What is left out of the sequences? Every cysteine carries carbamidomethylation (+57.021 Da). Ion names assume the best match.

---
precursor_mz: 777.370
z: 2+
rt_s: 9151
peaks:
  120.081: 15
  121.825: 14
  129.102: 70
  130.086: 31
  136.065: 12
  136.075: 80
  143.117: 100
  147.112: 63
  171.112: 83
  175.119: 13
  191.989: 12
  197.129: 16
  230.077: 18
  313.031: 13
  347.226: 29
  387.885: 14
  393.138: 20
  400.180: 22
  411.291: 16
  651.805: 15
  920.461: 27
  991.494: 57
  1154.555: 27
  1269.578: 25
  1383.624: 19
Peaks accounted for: 129.102 -> y1-H2O | 130.086 -> y1-NH3 | 136.075 -> immonium Y | 143.117 -> a2 | 147.112 -> y1 | 171.112 -> b2 | 230.077 -> int ND | 347.226 -> y3 | 393.138 -> int NDY | 400.180 -> b4 | 920.461 -> y8 | 991.494 -> y9 | 1154.555 -> y10 | 1269.578 -> y11 | 1383.624 -> y12
Possible peptides:
- AVNDYADEESISIK, confident, 99%
Modified residues: none
Backbone bonds with an ion: 7 of 13
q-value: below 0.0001
Protein: BAR domain-containing protein (TRIADDRAFT_59887, B3S6Q3)
Location: 65-78

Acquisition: Species of origin: Trichoplax sp. H2. Sample conditions: material: whole animals. Cleavage enzyme: trypsin. Spectra from Q Exactive, fragmentation method HCD.